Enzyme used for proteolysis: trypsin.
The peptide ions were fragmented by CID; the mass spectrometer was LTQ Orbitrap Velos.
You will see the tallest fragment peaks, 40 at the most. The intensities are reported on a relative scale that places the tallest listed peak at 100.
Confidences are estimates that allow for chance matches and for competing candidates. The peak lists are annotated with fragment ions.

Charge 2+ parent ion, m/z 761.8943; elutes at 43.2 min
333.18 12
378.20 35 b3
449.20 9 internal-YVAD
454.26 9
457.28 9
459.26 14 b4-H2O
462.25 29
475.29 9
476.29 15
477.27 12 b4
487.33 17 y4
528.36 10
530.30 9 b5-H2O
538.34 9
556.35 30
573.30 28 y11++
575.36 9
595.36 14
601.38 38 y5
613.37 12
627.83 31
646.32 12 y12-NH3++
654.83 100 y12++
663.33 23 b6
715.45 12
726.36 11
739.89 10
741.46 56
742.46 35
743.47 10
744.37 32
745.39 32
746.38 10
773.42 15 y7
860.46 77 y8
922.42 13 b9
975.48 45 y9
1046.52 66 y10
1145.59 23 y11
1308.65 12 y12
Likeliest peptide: TLYVADSGN(+0.98)NAIRK - secure
Elemental formula: C65H107N19O23
Theoretical neutral mass: 1521.7787 Da
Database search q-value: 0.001
Precursor neutral mass: 1521.774 Da
Order not shown by the fragments: T1-L2, G8-N9, A11-K14